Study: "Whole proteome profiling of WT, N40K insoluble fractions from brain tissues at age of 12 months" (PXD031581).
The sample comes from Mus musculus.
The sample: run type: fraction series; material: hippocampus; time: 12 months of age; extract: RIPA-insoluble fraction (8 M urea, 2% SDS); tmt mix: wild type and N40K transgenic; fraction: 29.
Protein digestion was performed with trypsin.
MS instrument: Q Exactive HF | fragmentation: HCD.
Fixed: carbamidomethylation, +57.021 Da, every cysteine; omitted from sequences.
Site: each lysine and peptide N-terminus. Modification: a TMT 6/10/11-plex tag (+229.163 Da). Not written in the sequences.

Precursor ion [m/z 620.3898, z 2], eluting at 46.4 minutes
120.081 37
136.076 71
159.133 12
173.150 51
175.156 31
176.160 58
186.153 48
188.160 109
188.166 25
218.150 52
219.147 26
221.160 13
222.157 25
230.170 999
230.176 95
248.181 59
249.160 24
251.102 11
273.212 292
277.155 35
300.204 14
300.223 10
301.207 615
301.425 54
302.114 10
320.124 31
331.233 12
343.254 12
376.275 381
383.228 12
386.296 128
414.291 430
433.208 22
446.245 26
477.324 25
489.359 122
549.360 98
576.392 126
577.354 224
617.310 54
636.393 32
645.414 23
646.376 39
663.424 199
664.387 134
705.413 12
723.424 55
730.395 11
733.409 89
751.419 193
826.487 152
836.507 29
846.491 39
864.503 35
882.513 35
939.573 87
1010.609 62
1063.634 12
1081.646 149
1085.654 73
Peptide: ALYSSIK (tentative, 60%); alternatively ALYSSLK (speculative, 35%)
Mass alone cannot separate the I and L versions.
Peak identities (top candidate):
imm. Y	136.076
whole tag	230.170
int. LY-CO	249.160
int. YS	251.102
a1	273.212
int. LY	277.155
b1	301.207
y1	376.275
a2	386.296
b2	414.291
y2	489.359
a3	549.360
y3	576.392
b3	577.354
a4	636.393
y4-H2O	645.414
b4-H2O	646.376
y4	663.424
b4	664.387
a5	723.424
b5-H2O	733.409
b5	751.419
y5	826.487
a6	836.507
b6-H2O	846.491
b6	864.503
y6	939.573